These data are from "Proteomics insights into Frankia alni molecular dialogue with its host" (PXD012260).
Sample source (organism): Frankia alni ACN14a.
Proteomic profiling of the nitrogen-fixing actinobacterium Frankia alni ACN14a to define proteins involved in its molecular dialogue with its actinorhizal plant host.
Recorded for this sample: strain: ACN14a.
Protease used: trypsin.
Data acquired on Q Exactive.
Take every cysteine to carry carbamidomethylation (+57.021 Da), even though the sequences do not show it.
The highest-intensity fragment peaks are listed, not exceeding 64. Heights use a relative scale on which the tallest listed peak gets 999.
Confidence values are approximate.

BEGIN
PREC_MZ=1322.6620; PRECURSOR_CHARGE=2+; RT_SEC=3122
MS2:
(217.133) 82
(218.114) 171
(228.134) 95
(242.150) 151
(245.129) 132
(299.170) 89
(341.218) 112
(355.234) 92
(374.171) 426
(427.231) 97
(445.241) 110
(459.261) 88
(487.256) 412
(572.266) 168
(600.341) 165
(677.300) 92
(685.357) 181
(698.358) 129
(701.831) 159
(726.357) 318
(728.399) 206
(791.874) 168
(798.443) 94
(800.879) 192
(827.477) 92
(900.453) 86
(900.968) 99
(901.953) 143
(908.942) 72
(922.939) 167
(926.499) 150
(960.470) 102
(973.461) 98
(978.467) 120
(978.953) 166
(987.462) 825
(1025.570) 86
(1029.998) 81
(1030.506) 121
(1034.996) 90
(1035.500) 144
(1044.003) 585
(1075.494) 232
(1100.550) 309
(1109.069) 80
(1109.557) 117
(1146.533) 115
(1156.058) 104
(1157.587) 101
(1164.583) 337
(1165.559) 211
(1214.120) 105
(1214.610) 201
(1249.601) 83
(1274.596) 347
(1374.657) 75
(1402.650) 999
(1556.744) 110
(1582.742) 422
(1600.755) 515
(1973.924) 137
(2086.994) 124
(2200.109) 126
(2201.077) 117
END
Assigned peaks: 218.114 = y2, 228.134 = int QV, 242.150 = int IQ, 245.129 = b2-H2O, 299.170 = y3-H2O, 341.218 = int IQV, 355.234 = int IIQ, 374.171 = int PFE, 427.231 = y4-H2O, 445.241 = y4, 487.256 = int PFEI, 600.341 = int PFEII, 677.300 = int PHDAQQ, 685.357 = int PTPFEI, 701.831 = b13^2, 726.357 = b7, 728.399 = int PFEIIQ, 791.874 = b15-H2O^2, 800.879 = b15^2, 922.939 = b17^2, 960.470 = b9, 978.467 = b18-H2O^2, 978.953 = b18-NH3^2, 987.462 = b18^2, 1034.996 = b19-H2O^2, 1035.500 = b19-NH3^2, 1044.003 = b19^2, 1075.494 = b10, 1100.550 = b20^2, 1146.533 = b11, 1164.583 = b21^2, 1214.120 = b22^2, 1274.596 = b12, 1374.657 = a13, 1402.650 = b13, 1582.742 = b15-H2O, 1600.755 = b15, 1973.924 = b18, 2086.994 = b19
Possible sequences:
  VYAGPTHPHDAQQPTPFEIIQVAQ (almost certain)
Molecular formula: C120H178N32O36; Calculated mass: 2643.3082 Da; Error: +0.5 ppm; Matched intensity: 77%; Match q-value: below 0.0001; Protein match: Large ribosomal subunit protein uL13 (rplM, Q0RRN9); Location: 111-134; Stretches of unproven order: V1-H7, P8-H9, P14-T15, P16-F17, A23-Q24